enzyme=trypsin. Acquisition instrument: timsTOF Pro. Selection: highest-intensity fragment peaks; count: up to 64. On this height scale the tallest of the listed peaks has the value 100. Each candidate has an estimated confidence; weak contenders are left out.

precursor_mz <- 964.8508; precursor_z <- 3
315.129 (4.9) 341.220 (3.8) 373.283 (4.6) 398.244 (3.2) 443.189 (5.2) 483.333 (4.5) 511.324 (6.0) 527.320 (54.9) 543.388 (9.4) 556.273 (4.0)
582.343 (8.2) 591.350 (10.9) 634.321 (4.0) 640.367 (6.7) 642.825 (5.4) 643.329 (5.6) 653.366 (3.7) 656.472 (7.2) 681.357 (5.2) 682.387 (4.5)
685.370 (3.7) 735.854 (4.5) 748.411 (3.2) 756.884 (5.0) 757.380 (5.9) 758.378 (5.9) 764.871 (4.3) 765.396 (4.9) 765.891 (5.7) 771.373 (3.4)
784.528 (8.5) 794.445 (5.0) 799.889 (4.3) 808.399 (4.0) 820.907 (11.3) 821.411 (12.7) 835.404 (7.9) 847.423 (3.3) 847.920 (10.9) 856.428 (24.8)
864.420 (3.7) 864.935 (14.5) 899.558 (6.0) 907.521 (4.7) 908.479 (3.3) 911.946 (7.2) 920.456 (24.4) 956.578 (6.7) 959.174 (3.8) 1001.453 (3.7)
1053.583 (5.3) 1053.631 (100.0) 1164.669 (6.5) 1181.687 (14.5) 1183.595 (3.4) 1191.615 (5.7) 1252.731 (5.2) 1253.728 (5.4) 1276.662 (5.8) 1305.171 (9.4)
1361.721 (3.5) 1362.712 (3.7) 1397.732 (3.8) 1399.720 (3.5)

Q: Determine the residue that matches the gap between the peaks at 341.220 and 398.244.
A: Subtraction gives 57.024, which matches the residue mass of glycine (G) (57.021).

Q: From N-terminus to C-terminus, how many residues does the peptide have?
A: Residues: 27.

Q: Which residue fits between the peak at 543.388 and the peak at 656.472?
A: Between the peaks lies a gap of 113.084, matching leucine or isoleucine (L/I), for which the residue mass is 113.084.

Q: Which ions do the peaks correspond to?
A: 373.283 y3 +LLK, 543.388 y5 +GI, 656.472 y6 +L, 784.528 y7 +Q, 899.558 y8 +D, 956.578 y9 +G, 1053.631 y10 +P, 527.320 y10^2, 1181.687 y11 +Q, 591.350 y11^2, 1252.731 y12 +A, 748.411 y14^2 +DQ, 1191.615 y21^2, 1276.662 y23^2 +GL, 1305.171 y24^2 +G, 1361.721 y25^2 +I, 341.220 b4, 398.244 b5 +G, 511.324 b6 +L, 640.367 b7 +E, 1183.595 b11, 642.825 b12^2 +T, 1397.732 b13 +I, 756.884 b14^2 +D, 820.907 b15^2 +Q, 856.428 b16^2 +A, 920.456 b17^2 +Q, 1164.669 y11-NH3, 582.343 y11-H2O^2, 682.387 y13-NH3^2, 634.321 b12-NH3^2, 847.423 b16-H2O^2, 847.920 b16-NH3^2, 911.946 b17-NH3^2, 483.333 a6, 959.174 p-NH3^3, 315.129 int(DQA), 443.189 int(DQAQ), 643.329 b12^2+i, 757.380 b14^2+i, 821.411 b15^2+i, 1253.728 y12+i

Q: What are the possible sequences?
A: GIIGGLEMFHQTIDQAQPGDQLGILLK
P(correct): 0.99

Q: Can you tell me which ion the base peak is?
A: The m/z 1053.631 peak is y10, meaning the last 10 residues (PGDQLGILLK), charge 1+.

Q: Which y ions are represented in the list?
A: y3, y5, y6, y7, y8, y9, y10, y11, y12, y14, y21, y23, y24 and y25.